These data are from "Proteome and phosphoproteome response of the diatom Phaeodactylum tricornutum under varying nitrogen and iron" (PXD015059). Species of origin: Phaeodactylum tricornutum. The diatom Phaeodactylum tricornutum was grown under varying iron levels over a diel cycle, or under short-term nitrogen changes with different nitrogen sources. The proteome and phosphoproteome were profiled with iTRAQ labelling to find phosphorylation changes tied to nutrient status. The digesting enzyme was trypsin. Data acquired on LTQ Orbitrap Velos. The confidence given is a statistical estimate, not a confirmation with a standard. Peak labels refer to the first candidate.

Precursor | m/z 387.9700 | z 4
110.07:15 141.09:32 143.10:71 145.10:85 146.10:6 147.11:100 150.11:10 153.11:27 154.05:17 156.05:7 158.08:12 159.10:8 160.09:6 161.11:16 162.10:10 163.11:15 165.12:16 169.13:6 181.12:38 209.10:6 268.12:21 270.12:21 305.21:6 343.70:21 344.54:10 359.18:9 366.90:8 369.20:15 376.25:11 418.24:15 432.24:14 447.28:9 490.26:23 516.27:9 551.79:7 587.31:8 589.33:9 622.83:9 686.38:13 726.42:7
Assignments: y_4 at 490.26; y_5 +V at 589.33; y_6 +P at 686.38; y_6 2+ at 343.70; y_9 2+ +HAH at 516.27; y_10 2+ +A at 551.79; y_11 2+ +A at 587.31; b_1 +[+304.2054]-A at 376.25; b_2 +A at 447.28; b_5 +AHA at 726.42; b_6 2+ +H at 432.24; immonium H at 110.07
First choice: [+304.2054]-AAAHAHPVDSLR 99%
Mass error: +2.2 ppm | Bond coverage: 7 of 11 | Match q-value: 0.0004 | Order not fixed by the main ion series: H4-A5, D9-R12